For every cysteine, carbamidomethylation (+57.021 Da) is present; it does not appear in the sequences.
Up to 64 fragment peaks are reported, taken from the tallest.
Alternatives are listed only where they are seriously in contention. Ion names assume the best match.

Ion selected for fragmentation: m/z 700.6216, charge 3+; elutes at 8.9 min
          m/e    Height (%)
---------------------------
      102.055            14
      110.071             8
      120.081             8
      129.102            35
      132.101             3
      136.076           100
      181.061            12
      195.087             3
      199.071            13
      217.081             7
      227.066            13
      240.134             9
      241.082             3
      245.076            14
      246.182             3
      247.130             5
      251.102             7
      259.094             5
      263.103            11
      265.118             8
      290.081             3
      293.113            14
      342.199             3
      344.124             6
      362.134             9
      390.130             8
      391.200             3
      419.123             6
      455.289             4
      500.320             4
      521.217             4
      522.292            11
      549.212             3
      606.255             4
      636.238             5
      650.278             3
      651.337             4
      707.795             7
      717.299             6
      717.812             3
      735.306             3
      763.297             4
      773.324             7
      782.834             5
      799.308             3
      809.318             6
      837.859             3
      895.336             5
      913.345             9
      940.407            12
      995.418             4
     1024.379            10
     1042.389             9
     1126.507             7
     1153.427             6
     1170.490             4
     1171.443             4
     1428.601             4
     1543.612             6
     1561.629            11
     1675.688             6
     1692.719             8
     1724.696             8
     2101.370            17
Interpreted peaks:
ion	m/z
a1	102.06
imm(H)	110.07
imm(F)	120.08
y1	132.10
imm(Y)	136.08
GH internal	195.09
a2	217.08
b2-H2O	227.07
EE-H2O internal	241.08
b2	245.08
y2	247.13
EE internal	259.09
FD internal	263.10
YE-CO internal	265.12
CE internal	290.08
YE internal	293.11
b3-H2O	390.13
KFD internal	391.20
CEE internal	419.12
y4	522.29
y5	651.34
y12^2	717.81
y14-H2O^2	837.86
y7	940.41
y9	1126.51
y14-NH3	1675.69
y14	1692.72
Match: EDYEENGHSVCEEKFDI [0.99]
Modified residues: only the fixed ones; Chemical formula: C88H126N22O36S; Calculated monoisotopic mass: 2098.8426 Da; Bond coverage: 9 of 16; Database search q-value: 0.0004

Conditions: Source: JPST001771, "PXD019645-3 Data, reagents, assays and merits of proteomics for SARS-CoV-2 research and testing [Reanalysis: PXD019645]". Conditions of this sample: material: cells. For digestion, trypsin was used. Measurements were performed with Orbitrap Fusion Lumos as the instrument.